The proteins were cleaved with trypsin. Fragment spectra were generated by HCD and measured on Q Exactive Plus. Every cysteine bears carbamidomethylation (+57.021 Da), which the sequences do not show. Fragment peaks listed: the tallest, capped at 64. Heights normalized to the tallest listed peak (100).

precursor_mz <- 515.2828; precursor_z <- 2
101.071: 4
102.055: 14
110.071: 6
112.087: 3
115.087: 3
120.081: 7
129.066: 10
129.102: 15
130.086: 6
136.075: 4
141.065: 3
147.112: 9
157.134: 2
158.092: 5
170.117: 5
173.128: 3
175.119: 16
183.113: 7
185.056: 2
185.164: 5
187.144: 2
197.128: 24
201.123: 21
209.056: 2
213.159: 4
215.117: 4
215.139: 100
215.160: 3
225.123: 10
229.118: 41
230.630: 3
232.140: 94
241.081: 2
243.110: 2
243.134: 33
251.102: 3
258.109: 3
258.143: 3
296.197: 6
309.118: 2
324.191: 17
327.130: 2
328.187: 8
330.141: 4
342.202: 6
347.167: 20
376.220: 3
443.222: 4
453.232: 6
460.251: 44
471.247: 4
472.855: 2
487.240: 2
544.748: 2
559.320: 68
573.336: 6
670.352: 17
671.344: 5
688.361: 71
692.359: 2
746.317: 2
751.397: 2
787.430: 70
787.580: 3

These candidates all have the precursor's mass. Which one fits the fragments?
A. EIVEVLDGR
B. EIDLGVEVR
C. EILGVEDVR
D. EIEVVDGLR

A: EIVEVLDGR. b and y ion matches: 11 for A, 5 for B, 3 for C and 7 for D.

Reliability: very strong, 99%
Peaks accounted for: 175.119: y1 | 232.140: y2 | 347.167: y3 | 460.251: y4 | 230.630: y4²⁺ | 559.320: y5 | 688.361: y6 | 787.430: y7 | 243.134: b2 | 342.202: b3 | 471.247: b4 | 158.092: y1-NH3 | 330.141: y3-NH3 | 443.222: y4-NH3 | 670.352: y6-H2O | 225.123: b2-H2O | 324.191: b3-H2O | 453.232: b4-H2O | 102.055: a1 | 215.139: a2 | 185.164: int. IV-CO | 201.123: int. VE-CO | 213.159: int. IV | 229.118: int. VE | 328.187: int. VEV | 112.087: R-NH3 immonium